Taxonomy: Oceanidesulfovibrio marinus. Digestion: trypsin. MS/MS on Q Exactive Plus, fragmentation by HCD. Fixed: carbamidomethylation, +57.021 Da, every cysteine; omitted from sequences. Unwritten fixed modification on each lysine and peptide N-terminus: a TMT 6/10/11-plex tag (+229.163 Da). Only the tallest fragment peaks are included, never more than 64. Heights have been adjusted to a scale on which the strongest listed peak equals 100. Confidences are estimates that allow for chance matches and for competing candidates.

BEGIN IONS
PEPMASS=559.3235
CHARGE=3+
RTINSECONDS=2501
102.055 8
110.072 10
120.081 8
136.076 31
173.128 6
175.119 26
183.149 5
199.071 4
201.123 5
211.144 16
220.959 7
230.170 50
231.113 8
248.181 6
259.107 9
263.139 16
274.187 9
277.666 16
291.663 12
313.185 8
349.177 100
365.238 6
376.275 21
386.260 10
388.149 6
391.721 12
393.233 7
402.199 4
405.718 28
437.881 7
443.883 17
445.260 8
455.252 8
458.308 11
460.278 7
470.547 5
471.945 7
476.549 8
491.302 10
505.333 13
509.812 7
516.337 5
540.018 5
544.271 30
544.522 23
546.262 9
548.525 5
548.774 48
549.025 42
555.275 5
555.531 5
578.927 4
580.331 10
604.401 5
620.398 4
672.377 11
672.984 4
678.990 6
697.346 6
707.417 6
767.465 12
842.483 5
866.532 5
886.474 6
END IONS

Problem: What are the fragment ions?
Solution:
* 263.139 = y2 +PF
* 620.398 = y3 +K
* 767.465 = y4 +F
* 866.532 = y5 +V
* 445.260 = b3 +AGS
* 291.663 = b4 2+ +H
* 697.346 = b5 +D
* 349.177 = b5 2+
* 405.718 = b6 2+ +L
* 455.252 = b7 2+ +V
* 707.417 = b9 2+ +FK
* 604.401 = internal-VFK
* 110.072 = Imm-H
* 120.081 = Imm-F
* 230.170 = whole tag

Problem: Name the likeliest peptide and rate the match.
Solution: AGSHDLVFKPF (secure, 99%)

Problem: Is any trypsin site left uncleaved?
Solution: None present.

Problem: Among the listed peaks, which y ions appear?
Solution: y2, y3, y4 and y5.

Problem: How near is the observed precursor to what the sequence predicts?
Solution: From the calculated m/z, 559.3239, an error of -0.7 ppm follows.